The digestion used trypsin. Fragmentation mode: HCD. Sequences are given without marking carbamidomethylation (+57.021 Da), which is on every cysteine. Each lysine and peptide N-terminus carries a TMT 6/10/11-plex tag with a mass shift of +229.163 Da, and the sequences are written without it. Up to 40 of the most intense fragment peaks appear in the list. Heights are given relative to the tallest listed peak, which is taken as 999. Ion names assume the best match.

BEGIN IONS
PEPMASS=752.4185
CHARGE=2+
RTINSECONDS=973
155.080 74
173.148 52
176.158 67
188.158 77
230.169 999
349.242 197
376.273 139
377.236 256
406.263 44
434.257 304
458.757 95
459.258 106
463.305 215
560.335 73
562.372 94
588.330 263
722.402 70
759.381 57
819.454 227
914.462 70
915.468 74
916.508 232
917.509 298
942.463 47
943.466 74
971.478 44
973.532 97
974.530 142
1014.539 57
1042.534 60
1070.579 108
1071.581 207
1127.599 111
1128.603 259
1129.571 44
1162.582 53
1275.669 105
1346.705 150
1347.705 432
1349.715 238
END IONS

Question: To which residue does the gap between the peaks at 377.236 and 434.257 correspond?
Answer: The difference is 57.021, which corresponds to glycine (G), residue mass 57.021.

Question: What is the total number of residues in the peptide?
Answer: 10 residues long.

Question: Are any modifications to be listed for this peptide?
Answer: Negative.

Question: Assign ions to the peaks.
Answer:
* 376.273 = y1 +K
* 463.305 = y2 +S
* 562.372 = y3 +V
* 722.402 = y4 +C
* 819.454 = y5 +P
* 916.508 = y6 +P
* 458.757 = y6²⁺
* 973.532 = y7 +G
* 1070.579 = y8 +P
* 1127.599 = y9 +G
* 377.236 = b1 +F
* 434.257 = b2 +G
* 588.330 = b4 +PG
* 942.463 = b7 +PPC
* 349.242 = a1
* 406.263 = a2
* 560.335 = a4
* 230.169 = intact tag
* 459.258 = y6²⁺ 13C

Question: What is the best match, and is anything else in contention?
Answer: FGPGPPCVSK, probability 99%

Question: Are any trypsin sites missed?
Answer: None present.

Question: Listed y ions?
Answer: y1, y2, y3, y4, y5, y6, y7, y8 and y9.